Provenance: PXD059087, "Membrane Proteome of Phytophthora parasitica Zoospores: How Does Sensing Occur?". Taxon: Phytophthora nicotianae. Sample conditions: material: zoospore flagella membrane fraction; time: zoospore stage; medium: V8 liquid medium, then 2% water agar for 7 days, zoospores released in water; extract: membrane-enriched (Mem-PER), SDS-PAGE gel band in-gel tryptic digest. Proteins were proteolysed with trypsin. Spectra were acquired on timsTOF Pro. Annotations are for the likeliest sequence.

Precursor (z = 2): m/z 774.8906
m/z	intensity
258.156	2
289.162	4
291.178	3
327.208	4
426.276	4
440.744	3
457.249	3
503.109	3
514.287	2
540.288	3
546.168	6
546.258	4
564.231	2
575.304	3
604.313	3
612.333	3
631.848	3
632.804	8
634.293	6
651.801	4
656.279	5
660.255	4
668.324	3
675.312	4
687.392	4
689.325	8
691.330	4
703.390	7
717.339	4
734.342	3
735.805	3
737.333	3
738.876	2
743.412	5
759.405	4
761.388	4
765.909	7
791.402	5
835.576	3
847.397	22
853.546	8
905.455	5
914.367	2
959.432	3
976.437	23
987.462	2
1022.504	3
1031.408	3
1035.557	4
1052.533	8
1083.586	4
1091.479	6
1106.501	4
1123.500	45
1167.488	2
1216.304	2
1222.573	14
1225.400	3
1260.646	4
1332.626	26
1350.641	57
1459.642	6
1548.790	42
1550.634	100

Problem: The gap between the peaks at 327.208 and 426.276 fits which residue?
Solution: Difference 99.068, in line with valine (V) (residue mass 99.068).

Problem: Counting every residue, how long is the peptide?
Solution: 14 residues.

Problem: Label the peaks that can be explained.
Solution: 289.162 [y2] | 689.325 [y6] | 847.397 [y8] | 976.437 [y9] | 1123.500 [y10] | 1222.573 [y11] | 1350.641 [y12] | 327.208 [b3] | 426.276 [b4] | 759.405 [b7] | 1332.626 [y12-H2O]

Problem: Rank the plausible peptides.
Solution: VVQVFEGTDGIDNR, 99%

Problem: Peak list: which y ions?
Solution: y2, y6, y8, y9, y10, y11 and y12.

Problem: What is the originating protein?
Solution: Vacuolar proton pump subunit B (L916_09363, W2J0F8), residues 75 to 88; the same sequence is also encoded elsewhere (other genes: 1).